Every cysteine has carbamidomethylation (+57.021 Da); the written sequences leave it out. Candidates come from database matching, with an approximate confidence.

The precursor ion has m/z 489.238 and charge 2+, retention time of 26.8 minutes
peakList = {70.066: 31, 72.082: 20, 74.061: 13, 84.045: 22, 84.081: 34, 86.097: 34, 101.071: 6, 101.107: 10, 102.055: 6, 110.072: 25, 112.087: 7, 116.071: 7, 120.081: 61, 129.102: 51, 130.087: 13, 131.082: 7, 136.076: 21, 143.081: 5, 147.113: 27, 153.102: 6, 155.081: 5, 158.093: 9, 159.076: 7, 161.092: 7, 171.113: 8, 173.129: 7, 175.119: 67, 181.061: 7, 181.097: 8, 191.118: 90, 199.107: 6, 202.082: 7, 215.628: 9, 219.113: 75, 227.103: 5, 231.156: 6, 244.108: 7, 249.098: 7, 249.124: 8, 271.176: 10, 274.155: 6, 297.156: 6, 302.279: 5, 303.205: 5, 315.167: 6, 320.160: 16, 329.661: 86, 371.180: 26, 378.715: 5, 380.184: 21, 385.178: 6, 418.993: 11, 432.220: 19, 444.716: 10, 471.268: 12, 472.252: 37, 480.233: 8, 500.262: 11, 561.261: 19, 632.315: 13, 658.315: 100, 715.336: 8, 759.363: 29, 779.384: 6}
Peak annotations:
y1 +R	175.12
y3 +QE	432.22
y4 +E	561.26
y5 +P	658.32
y5^2	329.66
y6 +T	759.36
y6^2	380.18
b2 +AF	219.11
b3 +T	320.16
y1-NH3	158.09
y6-H2O^2	371.18
y7-H2O^2	444.72
a2	191.12
prec-H2O^2	480.23
TP-CO internal	171.11
TP-H2O internal	181.10
TP internal	199.11
PE internal	227.10
FT internal	249.12
Imm-P	70.07
Imm-T	74.06
Imm-E-H2O	84.05
Imm-Q	101.07
Imm-E	102.06
Imm-R-NH3	112.09
Imm-F	120.08
Best candidate: AFTPEQER
Probability correct: 0.99
Next best: n/a
Mods: none | Share of listed intensity explained: 61% | Cleavages seen: 5 of 7 | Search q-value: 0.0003 | Source protein: Heat shock protein 40 like protein (Esi_0010_0004, D8LBV6) | Residues: 119-126 | Protein's organism: Ectocarpus siliculosus

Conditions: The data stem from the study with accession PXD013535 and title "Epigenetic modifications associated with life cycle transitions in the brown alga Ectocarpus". Sampled organism(s): Ectocarpus siliculosus. Cleaved with trypsin. Spectra were recorded on Q Exactive HF-X using HCD fragmentation.